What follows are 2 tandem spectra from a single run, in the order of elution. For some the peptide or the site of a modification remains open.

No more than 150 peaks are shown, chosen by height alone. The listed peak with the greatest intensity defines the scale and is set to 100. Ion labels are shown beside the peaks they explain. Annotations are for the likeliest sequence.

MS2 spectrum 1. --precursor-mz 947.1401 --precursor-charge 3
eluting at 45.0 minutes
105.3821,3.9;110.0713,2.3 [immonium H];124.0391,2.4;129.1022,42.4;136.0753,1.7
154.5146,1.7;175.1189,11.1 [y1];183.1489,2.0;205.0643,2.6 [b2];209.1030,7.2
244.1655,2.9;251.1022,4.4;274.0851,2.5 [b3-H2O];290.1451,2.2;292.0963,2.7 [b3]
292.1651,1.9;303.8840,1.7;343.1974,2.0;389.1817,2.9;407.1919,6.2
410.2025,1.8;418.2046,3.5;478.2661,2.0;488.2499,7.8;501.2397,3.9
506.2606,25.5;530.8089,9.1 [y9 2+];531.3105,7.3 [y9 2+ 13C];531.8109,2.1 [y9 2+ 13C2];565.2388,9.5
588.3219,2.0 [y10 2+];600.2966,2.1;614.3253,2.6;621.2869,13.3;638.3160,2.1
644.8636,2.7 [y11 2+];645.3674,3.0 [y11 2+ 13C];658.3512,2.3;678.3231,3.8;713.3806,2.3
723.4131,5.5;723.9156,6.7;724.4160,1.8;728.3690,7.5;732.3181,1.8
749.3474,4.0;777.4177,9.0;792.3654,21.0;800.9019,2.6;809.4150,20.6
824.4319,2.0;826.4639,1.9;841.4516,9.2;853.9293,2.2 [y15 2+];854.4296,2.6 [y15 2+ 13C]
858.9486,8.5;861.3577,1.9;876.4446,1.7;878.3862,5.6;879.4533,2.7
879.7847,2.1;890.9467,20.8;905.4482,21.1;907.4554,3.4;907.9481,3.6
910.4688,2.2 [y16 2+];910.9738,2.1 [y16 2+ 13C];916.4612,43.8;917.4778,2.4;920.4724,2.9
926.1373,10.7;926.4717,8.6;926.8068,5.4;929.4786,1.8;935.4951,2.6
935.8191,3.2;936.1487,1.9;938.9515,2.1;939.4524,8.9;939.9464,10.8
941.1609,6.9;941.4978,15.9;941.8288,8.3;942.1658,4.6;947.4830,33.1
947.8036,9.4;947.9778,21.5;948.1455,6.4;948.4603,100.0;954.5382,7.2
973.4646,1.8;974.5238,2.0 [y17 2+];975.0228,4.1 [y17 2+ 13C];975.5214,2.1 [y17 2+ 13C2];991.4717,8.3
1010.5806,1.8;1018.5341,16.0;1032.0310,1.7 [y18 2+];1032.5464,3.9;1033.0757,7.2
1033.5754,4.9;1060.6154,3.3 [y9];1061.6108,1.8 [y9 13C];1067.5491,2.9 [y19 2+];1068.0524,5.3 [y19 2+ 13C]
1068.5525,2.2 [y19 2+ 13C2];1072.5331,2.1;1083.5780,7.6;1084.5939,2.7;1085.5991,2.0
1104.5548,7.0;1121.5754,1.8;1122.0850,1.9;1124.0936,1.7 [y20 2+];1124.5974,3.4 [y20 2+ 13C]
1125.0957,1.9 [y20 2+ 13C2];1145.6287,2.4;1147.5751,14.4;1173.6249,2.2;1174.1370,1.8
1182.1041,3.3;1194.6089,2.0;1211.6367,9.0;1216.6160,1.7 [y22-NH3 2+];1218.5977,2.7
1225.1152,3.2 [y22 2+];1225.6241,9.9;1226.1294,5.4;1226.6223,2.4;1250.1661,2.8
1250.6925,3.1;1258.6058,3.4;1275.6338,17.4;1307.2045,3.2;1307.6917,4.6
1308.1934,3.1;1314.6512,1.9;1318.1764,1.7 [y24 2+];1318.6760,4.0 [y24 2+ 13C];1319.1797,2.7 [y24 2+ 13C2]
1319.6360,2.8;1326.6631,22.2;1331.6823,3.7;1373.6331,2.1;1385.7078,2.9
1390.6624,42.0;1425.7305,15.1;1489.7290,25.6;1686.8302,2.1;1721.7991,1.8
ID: GM(ox)SVSDLADKLSTDDLN(deam)SLIAHAHRR
Estimated confidence: 90%
Modified residues: oxidation on M2 and deamidation on N17; Molecular formula: C117H195N37O43S; Species: Homo sapiens

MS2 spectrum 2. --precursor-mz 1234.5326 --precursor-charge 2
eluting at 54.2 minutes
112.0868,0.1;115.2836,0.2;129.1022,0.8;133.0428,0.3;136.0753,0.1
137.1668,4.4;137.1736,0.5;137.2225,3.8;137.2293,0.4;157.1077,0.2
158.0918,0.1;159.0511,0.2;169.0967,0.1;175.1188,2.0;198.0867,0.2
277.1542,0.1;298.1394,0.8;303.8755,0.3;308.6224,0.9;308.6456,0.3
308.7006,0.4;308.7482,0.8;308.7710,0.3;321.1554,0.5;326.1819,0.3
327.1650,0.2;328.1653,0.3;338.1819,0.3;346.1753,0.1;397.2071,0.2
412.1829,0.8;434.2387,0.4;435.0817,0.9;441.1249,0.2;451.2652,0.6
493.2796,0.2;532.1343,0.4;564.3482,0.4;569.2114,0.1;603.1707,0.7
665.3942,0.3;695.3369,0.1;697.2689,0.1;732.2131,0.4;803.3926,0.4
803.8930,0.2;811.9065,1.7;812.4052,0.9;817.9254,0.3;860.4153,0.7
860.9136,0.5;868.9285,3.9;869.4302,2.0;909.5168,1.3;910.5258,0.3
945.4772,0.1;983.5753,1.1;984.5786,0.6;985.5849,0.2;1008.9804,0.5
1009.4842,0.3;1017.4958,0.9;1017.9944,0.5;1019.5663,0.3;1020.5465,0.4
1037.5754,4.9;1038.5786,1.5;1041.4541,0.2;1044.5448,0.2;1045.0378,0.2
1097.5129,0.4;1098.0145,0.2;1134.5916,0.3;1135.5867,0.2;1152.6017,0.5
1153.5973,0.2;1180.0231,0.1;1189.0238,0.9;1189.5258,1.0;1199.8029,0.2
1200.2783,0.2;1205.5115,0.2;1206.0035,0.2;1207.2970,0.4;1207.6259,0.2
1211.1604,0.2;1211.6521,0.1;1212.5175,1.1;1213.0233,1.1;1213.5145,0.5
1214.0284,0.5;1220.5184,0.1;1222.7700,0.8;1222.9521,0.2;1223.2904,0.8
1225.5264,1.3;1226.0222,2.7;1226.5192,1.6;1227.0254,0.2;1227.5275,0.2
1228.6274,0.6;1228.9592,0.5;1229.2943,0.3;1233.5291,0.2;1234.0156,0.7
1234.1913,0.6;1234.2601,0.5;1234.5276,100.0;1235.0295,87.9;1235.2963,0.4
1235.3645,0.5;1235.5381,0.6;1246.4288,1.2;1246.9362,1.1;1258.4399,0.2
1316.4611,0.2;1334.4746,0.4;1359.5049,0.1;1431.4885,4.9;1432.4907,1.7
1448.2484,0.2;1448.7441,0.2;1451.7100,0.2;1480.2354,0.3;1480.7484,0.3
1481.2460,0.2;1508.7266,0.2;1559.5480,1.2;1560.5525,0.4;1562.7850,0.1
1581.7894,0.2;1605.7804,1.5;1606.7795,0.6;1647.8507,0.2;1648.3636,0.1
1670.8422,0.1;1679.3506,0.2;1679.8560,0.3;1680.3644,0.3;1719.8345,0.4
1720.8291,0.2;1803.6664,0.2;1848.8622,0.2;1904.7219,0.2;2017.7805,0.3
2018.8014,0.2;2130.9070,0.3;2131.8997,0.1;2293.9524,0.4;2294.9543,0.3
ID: no reliable match

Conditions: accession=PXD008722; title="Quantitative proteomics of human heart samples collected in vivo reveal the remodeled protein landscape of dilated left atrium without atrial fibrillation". Origin (species): Homo sapiens. Tissue homogenized, TCA precipitated, reduced/alkylated, Lys-C/trypsin in-solution digest, C18 SepPak desalting, high-pH reversed-phase prefractionation into 12 fractions; nano-LC C18 1 h gradient, Q Exactive HF, positive ESI, data-dependent Top12 HCD. Recorded for this sample: material: right atrium biopsy; clinical group: mitral valve regurgitation; fraction: 1. Digestion enzyme: trypsin. Fragment ions were generated by HCD.